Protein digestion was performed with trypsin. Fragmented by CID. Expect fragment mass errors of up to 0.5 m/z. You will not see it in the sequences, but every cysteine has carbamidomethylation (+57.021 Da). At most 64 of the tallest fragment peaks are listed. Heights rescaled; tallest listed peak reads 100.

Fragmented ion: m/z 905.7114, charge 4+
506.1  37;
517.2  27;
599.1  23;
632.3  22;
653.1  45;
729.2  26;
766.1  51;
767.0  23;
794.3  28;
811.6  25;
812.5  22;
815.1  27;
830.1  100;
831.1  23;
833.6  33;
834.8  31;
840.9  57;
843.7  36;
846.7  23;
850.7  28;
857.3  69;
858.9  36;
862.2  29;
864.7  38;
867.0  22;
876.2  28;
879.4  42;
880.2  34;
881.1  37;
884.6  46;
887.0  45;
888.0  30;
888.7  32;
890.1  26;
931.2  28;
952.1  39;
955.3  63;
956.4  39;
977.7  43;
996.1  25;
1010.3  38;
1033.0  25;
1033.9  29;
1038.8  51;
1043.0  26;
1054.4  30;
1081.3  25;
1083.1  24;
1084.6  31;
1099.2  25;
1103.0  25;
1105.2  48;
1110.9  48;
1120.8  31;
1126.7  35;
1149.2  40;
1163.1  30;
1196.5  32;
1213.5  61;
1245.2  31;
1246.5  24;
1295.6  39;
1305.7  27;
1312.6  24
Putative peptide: LKPAFIKPYGTVTAANSSFLTDGASAMLIM[Oxidation]SEDR isolated at M+1
Conf.: 75%
Close rivals: LKPAFIKPYGTVTAAN[Deamidated]SSFLTDGASAMLIM[Oxidation]SEDR, probability 10%
Either deamidation, or the instrument picked a heavier isotope.
Precursor neutral mass: 3618.816 Da (M+1 peak)
Ions assigned (best match): y4+ at 506.1; y5+ at 653.1; y6+ at 766.1; y6+ isotope at 767.0; y7-NH3+ at 862.2; y7+ at 879.4; y8+ at 1010.3; b20++ at 1054.4; y9+ at 1081.3; y32+++ at 1126.7